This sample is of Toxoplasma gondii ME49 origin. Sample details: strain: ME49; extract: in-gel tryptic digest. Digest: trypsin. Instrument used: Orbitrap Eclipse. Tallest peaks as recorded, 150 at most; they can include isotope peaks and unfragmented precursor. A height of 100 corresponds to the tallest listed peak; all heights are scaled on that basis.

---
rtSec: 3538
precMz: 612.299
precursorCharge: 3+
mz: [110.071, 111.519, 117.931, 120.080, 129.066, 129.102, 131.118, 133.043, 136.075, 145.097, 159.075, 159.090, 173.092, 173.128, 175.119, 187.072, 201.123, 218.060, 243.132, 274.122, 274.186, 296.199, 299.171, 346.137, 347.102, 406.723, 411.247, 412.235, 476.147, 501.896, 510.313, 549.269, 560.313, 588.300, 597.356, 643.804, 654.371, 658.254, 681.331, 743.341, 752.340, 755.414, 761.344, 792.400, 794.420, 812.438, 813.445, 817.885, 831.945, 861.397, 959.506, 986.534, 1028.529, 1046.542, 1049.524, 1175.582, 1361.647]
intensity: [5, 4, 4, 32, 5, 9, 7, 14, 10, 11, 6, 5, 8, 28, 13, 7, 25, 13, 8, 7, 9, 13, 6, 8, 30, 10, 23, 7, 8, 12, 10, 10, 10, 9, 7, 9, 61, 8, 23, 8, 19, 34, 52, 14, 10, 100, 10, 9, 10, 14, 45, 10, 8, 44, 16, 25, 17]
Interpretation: ISIC(+57.02)GEESFGTGSVHVR - 99%
Chemical formula: C77H123N23O27S | Cleavages seen: 15 of 16 | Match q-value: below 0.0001 | Observed mass: 1833.875 Da
Identified fragments: 110.071 imm(H), 120.080 imm(F), 133.043 imm(C(cam)), 159.075 GT internal, 173.128 a2, 175.119 y1, 187.072 GE internal, 201.123 b2, 218.060 C(+57.02)G internal, 274.122 IC(+57.02) internal, 274.186 y2, 296.199 b3-H2O, 347.102 C(+57.02)GE internal, 406.723 y8 2+, 411.247 y3, 476.147 C(+57.02)GEE internal, 510.313 y4, 588.300 y11 2+, 597.356 y5, 643.804 y12-H2O 2+, 654.371 y6, 681.331 y13 2+, 752.340 y14-H2O 2+, 755.414 y7, 761.344 y14 2+, 794.420 y8-H2O, 812.438 y8, 813.445 y8 13C, 817.885 y15 2+, 861.397 y16 2+, 959.506 y9, 1028.529 y10-H2O, 1046.542 y10, 1175.582 y11, 1361.647 y13